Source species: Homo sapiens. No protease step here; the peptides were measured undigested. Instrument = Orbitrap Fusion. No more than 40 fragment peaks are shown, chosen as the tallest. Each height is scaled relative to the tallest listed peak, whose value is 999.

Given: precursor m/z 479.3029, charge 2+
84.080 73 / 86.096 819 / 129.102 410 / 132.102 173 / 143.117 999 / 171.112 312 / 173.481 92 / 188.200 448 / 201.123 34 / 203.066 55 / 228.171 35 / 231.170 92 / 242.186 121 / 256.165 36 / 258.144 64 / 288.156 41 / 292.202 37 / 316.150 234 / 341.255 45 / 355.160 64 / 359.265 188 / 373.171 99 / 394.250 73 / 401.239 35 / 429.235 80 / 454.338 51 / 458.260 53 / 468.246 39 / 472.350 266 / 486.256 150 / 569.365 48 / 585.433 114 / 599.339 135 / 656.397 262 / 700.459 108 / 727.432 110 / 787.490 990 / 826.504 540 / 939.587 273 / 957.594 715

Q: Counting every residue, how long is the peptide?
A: It contains 9 residues.

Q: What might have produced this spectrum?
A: GISDIIKVL - near certain

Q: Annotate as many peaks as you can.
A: 84.080 is K-NH3 immonium, 86.096 is L/I immonium, 132.102 is y1, 143.117 is a2, 171.112 is b2, 201.123 is int. IS, 203.066 is int. SD, 228.171 is int. KV, 231.170 is y2, 242.186 is int. IK, 258.144 is b3, 316.150 is int. ISD, 341.255 is y3-H2O, 355.160 is b4-H2O, 359.265 is y3, 373.171 is b4, 394.250 is y7²⁺, 429.235 is int. ISDI, 454.338 is y4-H2O, 458.260 is a5, 468.246 is b5-H2O, 472.350 is y4, 486.256 is b5, 585.433 is y5, 599.339 is b6, 700.459 is y6, 727.432 is b7, 787.490 is y7, 826.504 is b8, 957.594 is parent